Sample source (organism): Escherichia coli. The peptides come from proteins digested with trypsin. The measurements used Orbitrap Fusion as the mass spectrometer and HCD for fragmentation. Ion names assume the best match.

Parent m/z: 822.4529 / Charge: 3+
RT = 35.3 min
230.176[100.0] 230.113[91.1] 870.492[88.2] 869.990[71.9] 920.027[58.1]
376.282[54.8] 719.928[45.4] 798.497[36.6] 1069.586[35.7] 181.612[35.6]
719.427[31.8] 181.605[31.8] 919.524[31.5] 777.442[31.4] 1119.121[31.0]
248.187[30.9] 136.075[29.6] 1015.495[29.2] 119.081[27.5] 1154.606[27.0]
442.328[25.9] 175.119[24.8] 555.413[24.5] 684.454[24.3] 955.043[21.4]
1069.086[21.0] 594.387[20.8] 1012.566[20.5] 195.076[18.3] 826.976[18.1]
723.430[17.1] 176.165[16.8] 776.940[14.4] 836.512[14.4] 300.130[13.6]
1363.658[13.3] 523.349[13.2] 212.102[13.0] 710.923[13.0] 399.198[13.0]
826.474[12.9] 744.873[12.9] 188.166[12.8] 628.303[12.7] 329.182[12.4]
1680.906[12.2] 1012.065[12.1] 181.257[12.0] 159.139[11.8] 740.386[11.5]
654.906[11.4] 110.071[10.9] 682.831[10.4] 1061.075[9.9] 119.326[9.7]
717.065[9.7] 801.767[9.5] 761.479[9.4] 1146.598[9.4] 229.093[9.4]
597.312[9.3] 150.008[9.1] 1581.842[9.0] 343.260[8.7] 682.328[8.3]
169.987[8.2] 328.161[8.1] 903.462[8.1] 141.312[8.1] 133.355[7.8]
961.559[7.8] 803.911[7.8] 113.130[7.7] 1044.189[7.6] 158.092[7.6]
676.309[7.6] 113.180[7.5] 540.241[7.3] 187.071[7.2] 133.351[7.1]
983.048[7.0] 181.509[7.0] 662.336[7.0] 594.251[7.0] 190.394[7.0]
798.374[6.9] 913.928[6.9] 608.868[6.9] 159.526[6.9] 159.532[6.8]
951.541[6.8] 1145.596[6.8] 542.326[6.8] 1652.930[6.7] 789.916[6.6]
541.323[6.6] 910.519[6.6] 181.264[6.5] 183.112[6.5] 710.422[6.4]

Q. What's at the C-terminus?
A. Lysine, K.

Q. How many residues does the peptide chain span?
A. Its length is 18 residues.

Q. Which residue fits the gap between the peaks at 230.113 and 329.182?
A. A difference of 99.069 is observed; it matches valine (V), residue mass 99.068.

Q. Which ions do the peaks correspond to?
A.
376.28  y1 +K(+229.16)
523.35  y2 +F
594.39  y3 +A
723.43  y4 +E
836.51  y5 +I
951.54  y6 +D
654.91  y7++ +K(+229.16)
719.43  y8++ +E
776.94  y9++ +D
826.47  y10++ +V
869.99  y11++ +S
919.52  y12++ +V
955.04  y13++ +A
1012.07  y14++ +N
1069.09  y15++ +N
230.11  b2 +TQ
329.18  b3 +V
628.30  b6 +NNA
710.42  y8-H2O++
910.52  y12-H2O++
212.10  b2-H2O
540.24  b5-NH3
300.13  int. NNA
328.16  int. VNN
399.20  int. VNNA
719.93  y8++ iso1
826.98  y10++ iso1
870.49  y11++ iso1
920.03  y12++ iso1
1012.57  y14++ iso1
1069.59  y15++ iso1

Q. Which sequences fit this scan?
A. {"TQVNNAVSVDEK(+229.16)DIEAFK(+229.16)": "99%"}

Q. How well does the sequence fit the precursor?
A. Referenced to the computed m/z of 822.4478, the error is +6.2 ppm.

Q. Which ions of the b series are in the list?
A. b2, b3 and b6.

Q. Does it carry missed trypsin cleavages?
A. Uncut after K12; total 1.

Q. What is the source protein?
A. PTS system mannose-specific EIIAB component (manX, P69799), residues 275 to 292.